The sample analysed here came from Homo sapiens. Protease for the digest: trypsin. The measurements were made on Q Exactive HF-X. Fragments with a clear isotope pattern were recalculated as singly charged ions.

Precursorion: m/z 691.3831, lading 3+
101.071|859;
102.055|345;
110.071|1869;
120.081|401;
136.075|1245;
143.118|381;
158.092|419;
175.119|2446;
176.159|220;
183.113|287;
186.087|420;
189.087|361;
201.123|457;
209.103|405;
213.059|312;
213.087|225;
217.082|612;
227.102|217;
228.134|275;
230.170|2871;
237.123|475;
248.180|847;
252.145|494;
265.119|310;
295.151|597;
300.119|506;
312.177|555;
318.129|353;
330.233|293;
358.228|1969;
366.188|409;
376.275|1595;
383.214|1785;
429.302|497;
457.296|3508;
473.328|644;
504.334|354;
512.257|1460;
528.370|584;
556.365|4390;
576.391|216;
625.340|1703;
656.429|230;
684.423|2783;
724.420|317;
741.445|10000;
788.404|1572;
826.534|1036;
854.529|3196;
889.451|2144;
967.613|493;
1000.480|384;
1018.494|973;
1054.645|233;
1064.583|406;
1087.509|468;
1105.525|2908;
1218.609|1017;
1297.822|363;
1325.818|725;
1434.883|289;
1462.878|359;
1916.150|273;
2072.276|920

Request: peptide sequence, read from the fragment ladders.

The precursor at m/z 691.3831 with charge 3+ has a neutral mass of 2071.127 Da.

y series, reading in from the C-terminus, initial value water plus a proton (19.018):
y1 175.119: +156.101 = R
y2 312.177: +137.058 = H
y3 383.214: +71.037 = A
y4 512.257: +129.043 = E
y5 625.340: +113.083 = L/I
y6 788.404: +163.064 = Y
y7 889.451: +101.047 = T
y8 1018.494: +129.043 = E
y9 1105.525: +87.031 = S
y10 1218.609: +113.084 = L/I
Gap between the last y ion and the whole peptide (MH+): 853.53 = an unresolved gap

b ions read from the N-terminal end; the starting point is a proton (1.007):
b1 358.228: +357.221 = Q with the terminal +229.16
b2 457.296: +99.068 = V
b3 556.365: +99.069 = V
b4 684.423: +128.058 = Q
b5 741.445: +57.022 = G
b6 854.529: +113.084 = L/I
b7 967.613: +113.084 = L/I
b8 1054.645: +87.032 = S

Matched to (tmt)-QVVQGLLSETYLEAHR, 2071.126 Da calc. The ladders do not distinguish L from I.

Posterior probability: 99%
Matched peaks:
101.071	Q immonium
102.055	E immonium
110.071	H immonium
136.075	Y immonium
158.092	y1-NH3
175.119	y1
183.113	internal LS-H2O
186.087	internal QG
189.087	internal SE-CO
201.123	internal LS
209.103	internal AH
217.082	internal SE
228.134	internal VQ
230.170	intact tag
237.123	internal TY-CO
265.119	internal TY
295.151	y2-NH3
300.119	internal SET-H2O
312.177	y2
318.129	internal SET
330.233	a1
358.228	b1
366.188	y3-NH3
383.214	y3
429.302	a2
457.296	b2
512.257	y4
528.370	a3
556.365	b3
625.340	y5
656.429	a4
684.423	b4
724.420	b5-NH3
741.445	b5
788.404	y6
826.534	a6
854.529	b6
889.451	y7
967.613	b7
1000.480	y8-H2O
1018.494	y8
1054.645	b8
1087.509	y9-H2O
1105.525	y9
1218.609	y10